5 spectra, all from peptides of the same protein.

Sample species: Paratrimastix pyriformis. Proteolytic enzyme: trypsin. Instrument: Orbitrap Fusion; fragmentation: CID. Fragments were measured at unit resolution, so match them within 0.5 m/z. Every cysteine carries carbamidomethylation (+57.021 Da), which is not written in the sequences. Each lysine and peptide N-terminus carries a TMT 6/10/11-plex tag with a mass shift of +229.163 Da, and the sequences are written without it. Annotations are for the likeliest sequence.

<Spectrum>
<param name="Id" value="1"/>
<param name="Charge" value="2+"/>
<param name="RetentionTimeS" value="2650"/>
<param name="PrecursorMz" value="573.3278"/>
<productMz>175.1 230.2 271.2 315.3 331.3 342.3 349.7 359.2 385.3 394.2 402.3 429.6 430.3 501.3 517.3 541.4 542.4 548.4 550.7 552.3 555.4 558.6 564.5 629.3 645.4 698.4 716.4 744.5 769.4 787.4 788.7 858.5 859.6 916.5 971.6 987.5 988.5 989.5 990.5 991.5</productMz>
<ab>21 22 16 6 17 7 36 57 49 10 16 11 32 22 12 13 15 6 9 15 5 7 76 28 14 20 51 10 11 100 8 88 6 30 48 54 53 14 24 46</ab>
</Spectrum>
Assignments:
ion	m/z
y(1)	175.1
y(5)	517.3
y(6)	645.4
y(7)	716.4
y(8)	787.4
y(8) 2+	394.2
b(3)	501.3
b(4)	629.3
b(7)	858.5
b(8)	971.6
y(2)-NH3	271.2
y(3)-NH3	342.3
b(6)-H2O	769.4
a(1)	331.3
a(2)	402.3
b(1) or y(3)	359.2
y(4) or b(2)	430.3
b(5)-H2O or y(7)-H2O	698.4
prec-H2O 2+	564.5
b(7) isotope	859.6
What it could be: {"EAAQSAALR": 0.99}

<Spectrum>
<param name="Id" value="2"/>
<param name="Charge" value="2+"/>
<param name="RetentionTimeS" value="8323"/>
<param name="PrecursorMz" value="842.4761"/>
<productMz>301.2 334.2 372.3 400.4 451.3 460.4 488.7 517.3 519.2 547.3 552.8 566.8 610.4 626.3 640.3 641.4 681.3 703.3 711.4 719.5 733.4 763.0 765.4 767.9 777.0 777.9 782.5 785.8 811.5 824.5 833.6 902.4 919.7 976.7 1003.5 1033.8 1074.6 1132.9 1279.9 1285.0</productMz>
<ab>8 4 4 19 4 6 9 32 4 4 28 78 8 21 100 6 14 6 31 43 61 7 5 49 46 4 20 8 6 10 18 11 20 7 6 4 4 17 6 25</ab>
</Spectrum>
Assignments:
ion	m/z
y(7)	765.4
y(8)	902.4
y(9)	1003.5
y(10)	1074.6
y(12)	1285.0
b(1)	301.2
b(2)	400.4
b(4)	610.4
b(5)	681.3
b(6)	782.5
b(7)	919.7
b(7) 2+	460.4
b(8)	976.7
b(8) 2+	488.7
b(9)	1033.8
b(9) 2+	517.3
b(10)	1132.9
b(10) 2+	566.8
b(11)	1279.9
b(11) 2+	640.3
b(12) 2+	733.4
b(13) 2+	777.0
a(2)	372.3
prec-H2O 2+	833.6
What it could be: {"AVPLATHGGVFWSL": 0.99}

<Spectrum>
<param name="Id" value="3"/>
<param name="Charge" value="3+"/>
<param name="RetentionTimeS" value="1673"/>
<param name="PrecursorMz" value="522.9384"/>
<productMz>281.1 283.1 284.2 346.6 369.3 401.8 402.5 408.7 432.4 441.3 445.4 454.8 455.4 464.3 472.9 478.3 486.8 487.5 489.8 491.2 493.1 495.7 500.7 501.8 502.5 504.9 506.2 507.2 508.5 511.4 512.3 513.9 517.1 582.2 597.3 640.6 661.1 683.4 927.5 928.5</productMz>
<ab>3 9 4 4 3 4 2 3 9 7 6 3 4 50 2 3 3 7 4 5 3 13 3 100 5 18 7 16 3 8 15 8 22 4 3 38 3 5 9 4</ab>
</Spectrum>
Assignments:
ion	m/z
y(4)	445.4
y(5)	582.2
y(6)	683.4
y(8)	927.5
y(8) 2+	464.3
b(3)	441.3
b(4)	512.3
b(6) 2+	369.3
b(10) 2+	597.3
b(5) or y(12) 2+	640.6
prec-H2O 3+	517.1
y(8) isotope	928.5
What it could be: {"GPGAQPM(ox)THAQAR": 0.99}

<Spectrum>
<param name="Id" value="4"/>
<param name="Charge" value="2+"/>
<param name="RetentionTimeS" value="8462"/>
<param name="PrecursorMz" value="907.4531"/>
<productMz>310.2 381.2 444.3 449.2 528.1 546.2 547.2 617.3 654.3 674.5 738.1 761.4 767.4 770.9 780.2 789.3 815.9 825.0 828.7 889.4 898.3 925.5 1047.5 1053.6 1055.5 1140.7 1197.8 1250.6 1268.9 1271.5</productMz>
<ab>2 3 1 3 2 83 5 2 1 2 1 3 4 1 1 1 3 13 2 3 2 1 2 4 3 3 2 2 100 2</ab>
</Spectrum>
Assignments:
ion	m/z
y(4)	449.2
y(5)	546.2
y(6)	617.3
y(7)	674.5
y(8)	761.4
y(9)	889.4
b(4)	767.4
b(6)	925.5
b(7)	1053.6
b(8)	1140.7
b(9)	1197.8
b(10)	1268.9
y(5)-H2O	528.1
b(10)-H2O	1250.6
y(5) isotope	547.2
What it could be: {"YFNIGTQSGAPPDAF": 0.99}

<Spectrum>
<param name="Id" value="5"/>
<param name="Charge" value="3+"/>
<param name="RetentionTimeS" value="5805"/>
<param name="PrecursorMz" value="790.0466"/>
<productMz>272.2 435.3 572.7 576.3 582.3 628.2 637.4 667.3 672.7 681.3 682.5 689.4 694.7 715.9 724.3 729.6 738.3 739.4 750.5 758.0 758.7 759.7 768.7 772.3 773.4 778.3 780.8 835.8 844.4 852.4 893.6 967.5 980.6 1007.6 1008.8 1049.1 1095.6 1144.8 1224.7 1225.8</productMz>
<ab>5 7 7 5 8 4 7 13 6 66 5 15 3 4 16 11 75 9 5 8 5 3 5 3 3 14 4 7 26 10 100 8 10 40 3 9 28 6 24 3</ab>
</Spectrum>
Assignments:
ion	m/z
y(2)	272.2
y(3)	435.3
y(4)	582.3
y(5)	681.3
y(7)	893.6
y(8)	1007.6
y(9)	1144.8
y(9) 2+	572.7
y(10) 2+	637.4
b(3)	576.3
b(4)	689.4
b(5)	852.4
b(6)	980.6
b(7)	1095.6
b(8)	1224.7
b(10) 2+	738.3
b(12) 2+	844.4
b(14) 2+	967.5
b(15) 2+	1049.1
b(10)-H2O 2+	729.6
y(5) isotope	682.5
y(8) isotope	1008.8
b(8) isotope	1225.8
What it could be: {"SVCLYQDEHNPDVFYPR": 0.99}

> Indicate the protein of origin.
4-alpha-glucanotransferase (PAPYR_1866, A0ABQ8UTR8).

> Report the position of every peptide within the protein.
AVPLATHGGVFWSL (85-98), EAAQSAALR (157-165), GPGAQPMTHAQAR (286-298), YFNIGTQSGAPPDAF (573-587), SVCLYQDEHNPDVFYPR (757-773).

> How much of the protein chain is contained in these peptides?
A total of 68 of 1027 residues (7%).